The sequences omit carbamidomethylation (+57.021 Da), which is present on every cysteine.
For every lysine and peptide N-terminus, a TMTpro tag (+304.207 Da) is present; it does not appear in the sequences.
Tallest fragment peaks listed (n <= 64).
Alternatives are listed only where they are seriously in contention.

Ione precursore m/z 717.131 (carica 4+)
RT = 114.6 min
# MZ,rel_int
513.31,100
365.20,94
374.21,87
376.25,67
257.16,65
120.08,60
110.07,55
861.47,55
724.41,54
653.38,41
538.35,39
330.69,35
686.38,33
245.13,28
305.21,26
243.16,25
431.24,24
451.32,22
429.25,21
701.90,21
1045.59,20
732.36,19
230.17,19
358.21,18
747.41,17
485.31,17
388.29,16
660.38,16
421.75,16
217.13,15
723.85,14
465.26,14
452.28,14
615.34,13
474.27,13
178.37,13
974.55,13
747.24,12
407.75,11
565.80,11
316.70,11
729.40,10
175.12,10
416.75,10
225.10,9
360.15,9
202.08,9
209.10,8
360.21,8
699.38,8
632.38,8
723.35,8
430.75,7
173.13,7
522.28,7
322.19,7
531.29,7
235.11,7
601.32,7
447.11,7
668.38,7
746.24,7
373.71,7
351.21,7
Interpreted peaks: Imm-H (110.07), Imm-F (120.08), internal-SN (202.08), internal-HA (209.10), internal-PF-CO (217.13), internal-FS (235.11), internal-PF (245.13), b2(2+) (257.16), cleaved tag (305.21), internal-AIH (322.19), b3(2+) (330.69), internal-PFI (358.21), internal-DPF (360.15), b4-H2O(2+) (365.20), b4(2+) (374.21), b1 (376.25), b5-H2O(2+) (421.75), internal-PFIA (429.25), b5(2+) (430.75), y5(2+) (431.24), y1 (451.32), b6-H2O(2+) (465.26), b6(2+) (474.27), a2 (485.31), b2 (513.31), b7-H2O(2+) (522.28), b7(2+) (531.29), y2 (538.35), b8-H2O(2+) (565.80), b9-H2O(2+) (601.32), a3 (632.38), y3 (653.38), b3 (660.38), y10(2+) (701.90), b11-H2O(2+) (723.35), b11-NH3(2+) (723.85), y4 (724.41), b4-H2O (729.40), b11(2+) (732.36), b4 (747.41), y5 (861.47), y6 (974.55), y7 (1045.59)
Proposed peptide: AHFSISNSAEDPFIAIHADSK
ID confidence: near certain
Other candidates: none close
Elemental formula: C116[13C]14H199N29[15N]4O39
Calculated monoisotopic mass: 2864.4954 Da
Explained intensity: 82%
Backbone bonds with an ion: 15 of 20
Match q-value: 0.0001
Neutral mass: 2864.495 Da

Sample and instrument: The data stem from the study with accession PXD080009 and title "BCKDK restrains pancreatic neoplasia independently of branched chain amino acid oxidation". Source organism: Mus musculus. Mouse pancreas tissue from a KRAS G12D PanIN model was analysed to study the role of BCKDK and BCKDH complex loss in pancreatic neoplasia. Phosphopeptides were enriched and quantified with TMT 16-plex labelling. The sample: material: pancreas tissue; extract: phosphopeptide enrichment (Fe-NTA). The peptides result from digestion with trypsin. The instrument was Orbitrap Fusion Lumos, and the fragmentation method was HCD.